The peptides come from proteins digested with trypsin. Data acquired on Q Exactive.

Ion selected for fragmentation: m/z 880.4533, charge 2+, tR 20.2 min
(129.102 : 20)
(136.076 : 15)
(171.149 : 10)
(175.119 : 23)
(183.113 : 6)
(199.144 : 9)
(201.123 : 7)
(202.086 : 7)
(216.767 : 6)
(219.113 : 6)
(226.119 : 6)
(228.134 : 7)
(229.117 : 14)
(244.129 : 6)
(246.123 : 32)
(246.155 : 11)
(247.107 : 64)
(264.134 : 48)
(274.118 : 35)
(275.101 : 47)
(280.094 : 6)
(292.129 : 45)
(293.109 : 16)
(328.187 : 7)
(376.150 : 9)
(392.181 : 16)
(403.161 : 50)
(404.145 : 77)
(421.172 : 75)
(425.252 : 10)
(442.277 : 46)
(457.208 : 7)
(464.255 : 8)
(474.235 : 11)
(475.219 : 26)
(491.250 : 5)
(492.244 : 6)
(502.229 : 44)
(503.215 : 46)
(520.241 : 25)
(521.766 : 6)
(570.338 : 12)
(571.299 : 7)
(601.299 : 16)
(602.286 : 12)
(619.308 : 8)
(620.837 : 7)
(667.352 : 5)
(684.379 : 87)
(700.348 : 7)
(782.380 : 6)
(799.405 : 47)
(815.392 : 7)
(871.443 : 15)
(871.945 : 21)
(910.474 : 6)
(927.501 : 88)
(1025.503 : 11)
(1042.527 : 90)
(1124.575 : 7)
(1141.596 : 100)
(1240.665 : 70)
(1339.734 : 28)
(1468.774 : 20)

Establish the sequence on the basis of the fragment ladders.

The precursor is at m/z 880.4533, its charge is 2+, and its neutral mass is 1758.892 Da.

y ladder (C-terminus first), start = water + proton (19.018):
y1 175.119: +156.101 = R
y2 246.155: +71.036 = A
y4 442.277: +196.122 = maybe P + V; order not shown
y5 570.338: +128.061 = Q
y6 684.379: +114.041 = N
y7 799.405: +115.026 = D
y8 927.501: +128.096 = K
y9 1042.527: +115.026 = D
y10 1141.596: +99.069 = V
y11 1240.665: +99.069 = V
y12 1339.734: +99.069 = V
y13 1468.774: +129.040 = E
Interval from the last y ion to the full peptide (MH+): 291.13 = maybe Q + Y; order not shown

b series | from N-terminus | start H+ (1.007):
b2 292.129: +291.122 = maybe Q + Y; order not shown
b3 421.172: +129.043 = E
b4 520.241: +99.069 = V
b5 619.308: +99.067 = V

Partial sequence: <291.122>EVVVDKDNQ<196.122>AR.

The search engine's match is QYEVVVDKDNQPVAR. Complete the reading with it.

QY accounts for the 291.122 gap (calc. 291.122).
PV accounts for the 196.122 gap (calc. 196.121).
Its calculated mass is 1758.890 Da, and the precursor gives 1758.892.

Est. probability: 99%
Fragment assignments: Y immonium (136.076), int(VV-CO) (171.149), y1 (175.119), int(VV) (199.144), int(EV-CO) (201.123), int(QP) (226.119), int(EV) (229.117), int(DK) (244.129), y2 (246.155), a2 (264.134), b2-H2O (274.118), b2-NH3 (275.101), b2 (292.129), int(EVV) (328.187), int(YEV) (392.181), b3-H2O (403.161), b3-NH3 (404.145), b3 (421.172), y4-NH3 (425.252), y4 (442.277), y8(2+) (464.255), int(YEVV) (491.250), a4 (492.244), b4-H2O (502.229), b4-NH3 (503.215), b4 (520.241), y9(2+) (521.766), y5 (570.338), y10(2+) (571.299), b5-H2O (601.299), b5-NH3 (602.286), b5 (619.308), y11(2+) (620.837), y6-NH3 (667.352), y6 (684.379), y7-NH3 (782.380), y7 (799.405), b7-H2O (815.392), prec-H2O(2+) (871.443), prec-NH3(2+) (871.945), y8-NH3 (910.474), y8 (927.501), y9-NH3 (1025.503), y9 (1042.527), y10-NH3 (1124.575), y10 (1141.596), y11 (1240.665), y12 (1339.734), y13 (1468.774)